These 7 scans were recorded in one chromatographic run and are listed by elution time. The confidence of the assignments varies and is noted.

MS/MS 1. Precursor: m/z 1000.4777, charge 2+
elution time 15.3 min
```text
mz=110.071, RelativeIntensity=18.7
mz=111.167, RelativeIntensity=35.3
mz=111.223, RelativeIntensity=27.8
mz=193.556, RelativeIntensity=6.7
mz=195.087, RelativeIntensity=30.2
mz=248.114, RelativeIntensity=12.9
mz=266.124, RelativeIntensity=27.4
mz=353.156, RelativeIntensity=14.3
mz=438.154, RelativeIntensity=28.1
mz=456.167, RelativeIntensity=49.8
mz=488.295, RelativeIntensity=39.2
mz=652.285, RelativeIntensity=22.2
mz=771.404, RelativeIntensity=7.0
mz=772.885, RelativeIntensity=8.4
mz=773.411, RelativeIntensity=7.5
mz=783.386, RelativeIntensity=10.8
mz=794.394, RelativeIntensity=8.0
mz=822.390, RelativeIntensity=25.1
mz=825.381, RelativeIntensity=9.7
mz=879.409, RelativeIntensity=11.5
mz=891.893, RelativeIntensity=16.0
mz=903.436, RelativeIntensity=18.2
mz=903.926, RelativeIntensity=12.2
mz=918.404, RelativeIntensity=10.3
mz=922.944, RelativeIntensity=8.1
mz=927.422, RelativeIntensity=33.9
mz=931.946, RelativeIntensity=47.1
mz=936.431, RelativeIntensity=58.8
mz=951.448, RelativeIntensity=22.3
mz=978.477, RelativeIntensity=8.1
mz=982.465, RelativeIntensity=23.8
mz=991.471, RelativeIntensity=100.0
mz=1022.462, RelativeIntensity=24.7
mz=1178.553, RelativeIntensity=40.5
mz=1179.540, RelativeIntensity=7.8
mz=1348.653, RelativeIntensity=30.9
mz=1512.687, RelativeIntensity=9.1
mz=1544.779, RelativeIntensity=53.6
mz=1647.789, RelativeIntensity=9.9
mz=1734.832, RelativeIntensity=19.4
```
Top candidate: HGASCPVGLGVSC[Propionamide]SADRNAK, probability 70%
Interpreted peaks: 110.071 immonium H; 195.087 b2+; 248.114 b3-H2O+; 266.124 b3+; 353.156 b4+; 438.154 b5-H2O+; 456.167 b5+; 488.295 y4+; 652.285 b7+; 772.885 y15++; 794.394 a9+; 822.390 b9+; 879.409 b10+; 891.893 b18++; 903.436 y18++; 918.404 y8-NH3+; 922.944 y19-H2O++; 927.422 b19++; 931.946 y19++; 978.477 b11+; 991.471 p-H2O++; 1022.462 y9+; 1178.553 y11+; 1348.653 y13+; 1544.779 y15+; 1647.789 y16+; 1734.832 y17+

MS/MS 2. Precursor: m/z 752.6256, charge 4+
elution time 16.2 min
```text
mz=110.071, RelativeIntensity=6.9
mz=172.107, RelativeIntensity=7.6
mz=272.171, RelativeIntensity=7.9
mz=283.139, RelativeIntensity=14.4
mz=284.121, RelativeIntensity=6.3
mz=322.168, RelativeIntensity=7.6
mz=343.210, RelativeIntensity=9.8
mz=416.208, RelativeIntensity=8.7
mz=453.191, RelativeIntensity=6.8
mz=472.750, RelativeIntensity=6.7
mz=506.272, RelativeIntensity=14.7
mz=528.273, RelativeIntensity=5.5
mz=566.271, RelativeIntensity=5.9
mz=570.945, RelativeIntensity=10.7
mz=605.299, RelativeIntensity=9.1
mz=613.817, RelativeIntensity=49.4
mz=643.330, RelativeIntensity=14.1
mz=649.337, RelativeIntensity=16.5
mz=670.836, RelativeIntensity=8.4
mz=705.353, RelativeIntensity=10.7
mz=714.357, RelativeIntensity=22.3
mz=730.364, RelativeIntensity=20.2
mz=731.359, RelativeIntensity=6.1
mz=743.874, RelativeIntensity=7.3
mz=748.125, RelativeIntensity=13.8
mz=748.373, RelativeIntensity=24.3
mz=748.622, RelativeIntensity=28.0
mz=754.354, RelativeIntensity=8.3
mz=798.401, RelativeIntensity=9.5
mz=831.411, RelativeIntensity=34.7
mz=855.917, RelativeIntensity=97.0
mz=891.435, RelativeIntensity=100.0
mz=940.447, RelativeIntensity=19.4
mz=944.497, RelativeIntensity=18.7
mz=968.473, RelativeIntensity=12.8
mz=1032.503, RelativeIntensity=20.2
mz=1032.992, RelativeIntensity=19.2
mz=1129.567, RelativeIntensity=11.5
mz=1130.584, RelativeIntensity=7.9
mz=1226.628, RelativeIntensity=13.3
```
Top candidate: RKPSC[Propionamide]RPVSEESPADAPGQLTSHYAPR, probability 60%
Interpreted peaks: 110.071 immonium H; 172.107 y3++; 272.171 y2+; 283.139 int. PGQ; 322.168 b5++; 343.210 y3+; 416.208 y7++; 472.750 y8++; 506.272 y4+; 528.273 y9-NH3++; 570.945 b15+++; 605.299 y11-NH3++; 613.817 y11++; 643.330 b5+; 649.337 y12++; 670.836 b11++; 705.353 b12-H2O++; 714.357 b12++; 730.364 y6+; 748.125 p-H2O++++; 748.373 p-NH3++++; 748.622 p-NH3++++ 13C; 798.401 b14++; 831.411 y7+; 855.917 b15++; 891.435 b16++; 944.497 y8+; 968.473 b18++; 1032.503 b19++; 1129.567 y10+; 1226.628 y11+

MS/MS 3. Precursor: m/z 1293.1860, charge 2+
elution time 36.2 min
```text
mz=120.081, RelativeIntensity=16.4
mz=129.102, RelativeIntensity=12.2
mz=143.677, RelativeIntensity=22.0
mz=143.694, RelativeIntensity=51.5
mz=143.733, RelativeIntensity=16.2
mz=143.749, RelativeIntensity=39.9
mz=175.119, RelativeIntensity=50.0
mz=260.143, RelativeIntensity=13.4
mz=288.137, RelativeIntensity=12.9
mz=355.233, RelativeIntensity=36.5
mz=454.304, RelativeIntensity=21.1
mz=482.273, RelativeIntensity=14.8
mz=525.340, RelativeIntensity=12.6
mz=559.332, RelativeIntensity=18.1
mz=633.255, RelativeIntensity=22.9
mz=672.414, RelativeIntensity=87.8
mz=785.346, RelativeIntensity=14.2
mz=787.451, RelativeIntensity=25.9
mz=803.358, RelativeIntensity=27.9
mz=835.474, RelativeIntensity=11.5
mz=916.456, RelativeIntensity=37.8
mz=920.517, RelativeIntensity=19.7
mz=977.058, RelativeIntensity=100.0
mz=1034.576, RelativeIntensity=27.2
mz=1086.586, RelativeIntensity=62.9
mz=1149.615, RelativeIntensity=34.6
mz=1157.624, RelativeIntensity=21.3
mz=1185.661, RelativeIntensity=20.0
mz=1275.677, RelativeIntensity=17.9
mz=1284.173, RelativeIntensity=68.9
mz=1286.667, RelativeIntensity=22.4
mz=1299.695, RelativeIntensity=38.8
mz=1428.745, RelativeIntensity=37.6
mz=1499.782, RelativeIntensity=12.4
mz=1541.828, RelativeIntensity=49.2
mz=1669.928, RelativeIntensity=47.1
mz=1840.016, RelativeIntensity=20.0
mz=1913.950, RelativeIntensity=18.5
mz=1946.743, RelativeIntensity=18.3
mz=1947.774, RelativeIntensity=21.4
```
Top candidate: C[Propionamide]ITEDLGIKLENVGIEDLGQAKR, probability 75%
Interpreted peaks: 175.119 y1+; 260.143 a2+; 288.137 b2+; 559.332 y5+; 633.255 b5+; 672.414 y6+; 785.346 b7-H2O+; 787.451 y7+; 803.358 b7+; 835.474 y15++; 916.456 b8+; 920.517 y17++; 977.058 y18++; 1034.576 y19++; 1086.586 y10+; 1149.615 y21++; 1157.624 b10+; 1185.661 y11+; 1284.173 p-H2O++; 1286.667 b11+; 1299.695 y12+; 1428.745 y13+; 1499.782 b13+; 1541.828 y14+; 1669.928 y15+; 1840.016 y17+; 1913.950 b17+

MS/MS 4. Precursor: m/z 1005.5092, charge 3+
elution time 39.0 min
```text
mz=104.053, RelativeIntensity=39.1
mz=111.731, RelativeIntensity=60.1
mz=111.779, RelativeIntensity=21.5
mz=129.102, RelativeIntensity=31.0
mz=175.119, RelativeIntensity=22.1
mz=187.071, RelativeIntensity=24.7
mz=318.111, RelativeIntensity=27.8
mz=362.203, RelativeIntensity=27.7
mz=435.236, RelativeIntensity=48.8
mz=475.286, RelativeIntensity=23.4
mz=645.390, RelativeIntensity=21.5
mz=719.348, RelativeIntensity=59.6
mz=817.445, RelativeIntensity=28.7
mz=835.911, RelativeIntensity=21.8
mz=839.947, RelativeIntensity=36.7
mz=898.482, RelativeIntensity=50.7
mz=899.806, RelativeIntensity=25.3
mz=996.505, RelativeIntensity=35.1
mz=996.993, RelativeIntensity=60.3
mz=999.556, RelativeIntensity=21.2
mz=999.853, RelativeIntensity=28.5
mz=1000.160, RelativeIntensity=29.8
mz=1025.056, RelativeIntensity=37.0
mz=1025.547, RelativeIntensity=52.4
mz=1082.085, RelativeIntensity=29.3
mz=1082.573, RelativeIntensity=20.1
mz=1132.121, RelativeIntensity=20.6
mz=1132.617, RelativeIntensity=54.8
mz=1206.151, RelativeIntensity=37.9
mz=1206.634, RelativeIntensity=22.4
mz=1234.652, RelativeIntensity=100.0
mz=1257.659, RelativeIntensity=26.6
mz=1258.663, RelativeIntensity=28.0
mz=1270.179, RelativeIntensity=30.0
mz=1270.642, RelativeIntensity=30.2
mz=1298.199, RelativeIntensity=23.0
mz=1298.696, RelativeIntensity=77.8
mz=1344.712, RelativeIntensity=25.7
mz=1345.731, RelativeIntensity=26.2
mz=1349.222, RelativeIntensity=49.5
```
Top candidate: DAMTGAGFTIGGKDHPISPVMLGDAVLSQK with an M+1 precursor, probability 90%
Interpreted peaks: 104.053 immonium M; 129.102 y1-H2O+; 187.071 b2+; 318.111 b3+; 362.203 y3+; 435.236 int. HPIS; 475.286 y4+; 645.390 y6+; 817.445 y8+; 1025.056 y20++; 1132.121 y22++; 1132.617 y22++ 13C; 1298.199 y26++; 1298.696 y26++ 13C; 1344.712 y13+

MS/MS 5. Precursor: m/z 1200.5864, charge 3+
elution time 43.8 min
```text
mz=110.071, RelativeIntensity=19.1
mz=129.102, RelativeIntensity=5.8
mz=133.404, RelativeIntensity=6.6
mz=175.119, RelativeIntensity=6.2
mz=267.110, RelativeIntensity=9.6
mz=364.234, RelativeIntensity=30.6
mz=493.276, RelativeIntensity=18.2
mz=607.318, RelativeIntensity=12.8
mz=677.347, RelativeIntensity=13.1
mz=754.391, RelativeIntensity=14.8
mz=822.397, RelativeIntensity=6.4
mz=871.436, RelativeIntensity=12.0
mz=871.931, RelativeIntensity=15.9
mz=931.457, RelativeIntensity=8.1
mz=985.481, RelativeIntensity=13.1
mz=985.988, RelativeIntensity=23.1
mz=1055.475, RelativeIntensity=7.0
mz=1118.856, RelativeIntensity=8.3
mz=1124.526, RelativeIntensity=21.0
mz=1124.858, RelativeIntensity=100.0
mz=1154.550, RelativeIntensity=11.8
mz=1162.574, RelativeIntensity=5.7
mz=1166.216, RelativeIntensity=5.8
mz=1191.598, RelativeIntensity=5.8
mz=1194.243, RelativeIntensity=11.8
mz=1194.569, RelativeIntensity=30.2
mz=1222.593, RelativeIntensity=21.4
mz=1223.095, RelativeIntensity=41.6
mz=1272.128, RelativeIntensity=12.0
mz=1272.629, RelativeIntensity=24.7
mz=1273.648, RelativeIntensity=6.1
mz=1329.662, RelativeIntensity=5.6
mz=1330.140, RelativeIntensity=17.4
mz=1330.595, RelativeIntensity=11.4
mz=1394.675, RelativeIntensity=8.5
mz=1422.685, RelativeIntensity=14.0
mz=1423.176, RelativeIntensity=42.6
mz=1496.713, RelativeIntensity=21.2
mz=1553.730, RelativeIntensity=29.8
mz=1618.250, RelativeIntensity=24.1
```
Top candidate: LIHENFGEDVPVYDLDVSSDESVNAFFERVR with an M+2 precursor, probability 50%; alternatively LIHENFGEDVPVYDLDVSSDESVN[Deamidated]AFFERVR with an M+1 precursor, probability 40%
The extra dalton could be deamidation or an isotope peak.
Interpreted peaks, taking the likeliest candidate: 110.071 immonium H; 175.119 y1+; 364.234 b3+; 493.276 b4+; 607.318 b5+; 677.347 y11++; 754.391 b6+; 871.436 b15++; 871.931 b15++ 13C; 985.481 y17++; 985.988 y17++ 13C; 1055.475 b9+; 1124.526 y19++; 1154.550 b10+; 1194.243 p-NH3+++; 1194.569 p-NH3+++ 13C; 1222.593 y21++; 1223.095 y21++ 13C; 1272.128 y22++; 1272.629 y22++ 13C; 1329.662 y23++; 1422.685 y25++; 1423.176 y25++ 13C; 1496.713 b13-NH3+

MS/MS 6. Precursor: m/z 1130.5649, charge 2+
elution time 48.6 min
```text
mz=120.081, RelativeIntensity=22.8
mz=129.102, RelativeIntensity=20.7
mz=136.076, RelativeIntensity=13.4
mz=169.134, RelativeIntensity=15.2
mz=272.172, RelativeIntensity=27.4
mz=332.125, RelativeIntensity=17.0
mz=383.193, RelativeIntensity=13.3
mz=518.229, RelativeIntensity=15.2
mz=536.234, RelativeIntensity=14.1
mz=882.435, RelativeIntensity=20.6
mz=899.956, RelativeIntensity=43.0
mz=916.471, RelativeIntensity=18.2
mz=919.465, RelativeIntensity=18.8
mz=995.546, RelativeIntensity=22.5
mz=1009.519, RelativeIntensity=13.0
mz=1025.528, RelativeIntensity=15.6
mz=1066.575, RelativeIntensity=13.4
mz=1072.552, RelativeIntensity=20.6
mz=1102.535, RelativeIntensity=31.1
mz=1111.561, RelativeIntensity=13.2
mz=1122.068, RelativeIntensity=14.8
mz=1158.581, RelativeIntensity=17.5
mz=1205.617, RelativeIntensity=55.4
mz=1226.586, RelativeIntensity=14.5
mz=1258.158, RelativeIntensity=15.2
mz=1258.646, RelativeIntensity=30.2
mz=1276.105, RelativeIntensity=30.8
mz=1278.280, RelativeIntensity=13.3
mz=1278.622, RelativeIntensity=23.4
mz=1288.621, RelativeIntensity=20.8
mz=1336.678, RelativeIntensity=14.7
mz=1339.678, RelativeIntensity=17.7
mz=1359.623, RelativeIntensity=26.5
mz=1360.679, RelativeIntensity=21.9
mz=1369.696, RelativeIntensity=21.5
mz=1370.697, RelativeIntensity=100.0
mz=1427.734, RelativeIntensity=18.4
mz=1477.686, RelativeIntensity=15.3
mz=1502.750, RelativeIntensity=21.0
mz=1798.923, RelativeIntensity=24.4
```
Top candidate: GMSPMAVLLAWGEPEQKMAGR with an M+1 precursor, probability 60%
Interpreted peaks: 916.471 y8+; 1102.535 y10+; 1288.621 y11+; 1359.623 y12+

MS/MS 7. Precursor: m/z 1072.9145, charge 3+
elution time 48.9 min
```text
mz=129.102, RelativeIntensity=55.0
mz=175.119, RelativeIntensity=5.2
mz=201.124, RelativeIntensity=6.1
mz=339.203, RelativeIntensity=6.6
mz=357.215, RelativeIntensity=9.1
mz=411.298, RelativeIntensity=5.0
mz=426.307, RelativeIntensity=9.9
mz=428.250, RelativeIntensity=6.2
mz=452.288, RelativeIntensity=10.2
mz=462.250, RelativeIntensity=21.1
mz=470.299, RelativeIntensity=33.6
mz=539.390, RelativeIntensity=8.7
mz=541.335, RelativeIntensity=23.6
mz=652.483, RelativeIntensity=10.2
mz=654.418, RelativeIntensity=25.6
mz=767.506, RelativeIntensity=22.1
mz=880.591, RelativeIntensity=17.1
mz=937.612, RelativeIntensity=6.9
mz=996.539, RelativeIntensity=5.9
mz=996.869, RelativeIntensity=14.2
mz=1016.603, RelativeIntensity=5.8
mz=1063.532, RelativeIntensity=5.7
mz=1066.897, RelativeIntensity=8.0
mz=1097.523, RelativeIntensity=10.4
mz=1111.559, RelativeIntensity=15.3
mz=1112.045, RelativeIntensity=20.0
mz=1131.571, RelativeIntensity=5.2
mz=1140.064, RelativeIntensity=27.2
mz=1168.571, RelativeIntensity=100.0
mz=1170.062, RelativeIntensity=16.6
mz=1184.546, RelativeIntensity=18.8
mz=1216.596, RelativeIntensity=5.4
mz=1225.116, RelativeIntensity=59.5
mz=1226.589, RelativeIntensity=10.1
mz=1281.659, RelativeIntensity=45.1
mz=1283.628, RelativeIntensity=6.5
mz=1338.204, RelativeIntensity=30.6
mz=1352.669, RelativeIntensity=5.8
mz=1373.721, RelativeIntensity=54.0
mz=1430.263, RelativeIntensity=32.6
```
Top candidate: DLKIALLLGGPGAEREVSLVSGNSVYDALCR with an M+1 precursor, probability 90%
Interpreted peaks: 175.119 y1+; 201.124 a2+; 339.203 b3-H2O+; 357.215 b3+; 411.298 int. IALL; 426.307 int. LKIA; 452.288 b4-H2O+; 462.250 y4+; 470.299 b4+; 541.335 b5+; 654.418 b6+; 767.506 b7+; 880.591 b8+; 937.612 b9+; 996.539 y29+++; 996.869 y29+++ 13C; 1016.603 b20++; 1066.897 p-NH3+++; 1097.523 y10+; 1111.559 y21++; 1140.064 y22++; 1168.571 y23++; 1184.546 y11+; 1216.596 y24-NH3++; 1225.116 y24++; 1281.659 y25++; 1283.628 y12+; 1338.204 y26++; 1373.721 y27++; 1430.263 y28++

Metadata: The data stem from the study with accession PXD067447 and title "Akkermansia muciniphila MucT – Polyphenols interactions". The biological material was derived from Akkermansia muciniphila ATCC BAA-835. Sample details: strain: MucT (ATCC BAA-835); material: cells; medium: basal medium; treatment: vehicle control; time: 12 h. Proteins were cut into peptides with trypsin. Fragmentation was carried out by HCD, with Orbitrap Exploris 480 as the instrument.